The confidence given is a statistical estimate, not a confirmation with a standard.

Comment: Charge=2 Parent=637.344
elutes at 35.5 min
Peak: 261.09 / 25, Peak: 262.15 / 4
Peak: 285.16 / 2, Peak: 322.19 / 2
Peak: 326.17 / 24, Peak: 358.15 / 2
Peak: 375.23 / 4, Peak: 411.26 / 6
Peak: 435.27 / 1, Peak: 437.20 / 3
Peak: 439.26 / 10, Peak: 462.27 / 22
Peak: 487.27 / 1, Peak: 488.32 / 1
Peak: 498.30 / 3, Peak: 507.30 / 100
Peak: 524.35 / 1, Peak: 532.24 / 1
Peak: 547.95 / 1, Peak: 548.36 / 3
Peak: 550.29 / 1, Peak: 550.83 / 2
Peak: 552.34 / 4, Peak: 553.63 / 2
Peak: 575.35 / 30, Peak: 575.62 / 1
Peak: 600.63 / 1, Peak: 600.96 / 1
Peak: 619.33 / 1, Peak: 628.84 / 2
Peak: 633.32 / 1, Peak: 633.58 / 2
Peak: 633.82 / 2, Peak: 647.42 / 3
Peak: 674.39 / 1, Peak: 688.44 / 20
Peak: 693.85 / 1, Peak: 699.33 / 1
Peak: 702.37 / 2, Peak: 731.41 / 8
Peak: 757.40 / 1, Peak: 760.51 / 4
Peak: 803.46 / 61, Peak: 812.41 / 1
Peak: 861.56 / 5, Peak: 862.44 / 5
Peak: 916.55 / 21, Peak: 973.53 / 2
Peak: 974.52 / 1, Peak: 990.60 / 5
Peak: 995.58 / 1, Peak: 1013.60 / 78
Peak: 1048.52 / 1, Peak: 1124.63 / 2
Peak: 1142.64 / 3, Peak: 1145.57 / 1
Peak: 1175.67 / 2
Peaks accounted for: b2 261.09, y2 262.15, int PLD 326.17, b3 358.15, y3 375.23, int PLDI 439.26, y4 462.27, y9-18^2+ 498.30, y9^2+ 507.30, y5 575.35, y6 688.44, b6 699.33, y7 803.46, y8 916.55, y9-18 995.58, y9 1013.60, y10-18 1124.63, y10 1142.64
Best candidate: MEPLDILSLSR (very strong, 99%)
Mods: none | Theoretical neutral mass: 1272.6748 Da | Explained intensity: 83% | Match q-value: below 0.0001 | From protein: ABC1 domain protein (MXAN_0725, Q1DED0) | Location: 325-335 | Measured neutral mass: 1272.673 Da | Order taken from the database: S10-R11
Another precursor seems to contribute: VGQETLVLLFR, charge 2, m/z 637.88; its peaks: b3 285.16, y2 322.19, y3 435.27, y5 647.42, y6 760.51, y7 861.56, y8 990.60

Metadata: Sample organism: Myxococcus xanthus DK 1622. The study asks how the phosphorylated single-domain response regulator EpsW activates exopolysaccharide biosynthesis in Myxococcus xanthus. It compares whole-cell proteomes of an epsW deletion mutant and wild type, and uses MiniTurbo proximity labelling (mTurbo-EpsW versus an sfGFP-mTurbo control) in wild type, difE and difD difG mutant backgrounds to find EpsW interaction partners. Protease for the digest: trypsin. MS instrument: Orbitrap Exploris 480 | fragmentation: HCD.